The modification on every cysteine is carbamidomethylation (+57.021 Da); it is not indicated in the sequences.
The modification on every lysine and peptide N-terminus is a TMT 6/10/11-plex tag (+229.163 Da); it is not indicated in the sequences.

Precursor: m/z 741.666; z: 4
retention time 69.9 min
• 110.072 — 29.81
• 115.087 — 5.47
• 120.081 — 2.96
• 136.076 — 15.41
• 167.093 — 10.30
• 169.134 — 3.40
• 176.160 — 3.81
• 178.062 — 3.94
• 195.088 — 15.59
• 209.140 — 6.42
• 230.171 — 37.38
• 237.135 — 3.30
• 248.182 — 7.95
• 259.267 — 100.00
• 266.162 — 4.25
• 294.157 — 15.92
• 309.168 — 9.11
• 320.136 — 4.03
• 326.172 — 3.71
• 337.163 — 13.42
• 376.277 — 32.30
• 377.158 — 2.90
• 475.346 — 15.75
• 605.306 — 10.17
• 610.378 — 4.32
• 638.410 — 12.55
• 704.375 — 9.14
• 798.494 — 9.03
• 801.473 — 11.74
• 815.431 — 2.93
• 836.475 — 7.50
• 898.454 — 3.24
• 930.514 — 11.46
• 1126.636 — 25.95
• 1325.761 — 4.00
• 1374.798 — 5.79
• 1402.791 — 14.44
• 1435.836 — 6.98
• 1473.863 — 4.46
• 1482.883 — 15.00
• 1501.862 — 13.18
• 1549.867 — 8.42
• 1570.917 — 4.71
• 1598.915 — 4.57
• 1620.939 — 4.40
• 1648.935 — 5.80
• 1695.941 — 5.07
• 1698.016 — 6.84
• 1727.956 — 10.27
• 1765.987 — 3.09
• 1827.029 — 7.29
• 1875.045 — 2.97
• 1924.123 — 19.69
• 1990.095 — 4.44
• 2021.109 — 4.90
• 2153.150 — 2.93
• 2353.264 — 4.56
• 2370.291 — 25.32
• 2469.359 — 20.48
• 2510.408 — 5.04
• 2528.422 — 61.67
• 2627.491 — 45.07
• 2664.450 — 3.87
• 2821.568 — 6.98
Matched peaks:
376.277,y1 +K
610.378,y3 +SF
836.475,y5 +PE
1435.836,b9
1549.867,b10 +N
1648.935,b11 +V
1875.045,b13 +PE
1126.636,y17-H2O^2
1620.939,a11
120.081,F immonium
136.076,Y immonium
230.171,intact tag
Likeliest peptide: TYEAIVKGDNVPEPGVPESFK
Certainty: 90%
Close rivals: nothing close
Formula: C127[13C]12H218N27[15N]3O40; Cleavages seen: 7 of 20; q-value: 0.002; Protein match: DNA-directed RNA polymerase subunit beta (rpoB, P37870); Protein positions: 1109-1129; Organism: Bacillus subtilis; Neutral mass: 2962.635 Da; Residues the ladder does not order: T1-D9, P12-E13, P14-V16, P17-E18, S19-F20

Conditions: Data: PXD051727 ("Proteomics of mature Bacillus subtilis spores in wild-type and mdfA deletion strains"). Derived from Bacillus subtilis PY79. Digestion protease: trypsin. Which instrument? Orbitrap Fusion.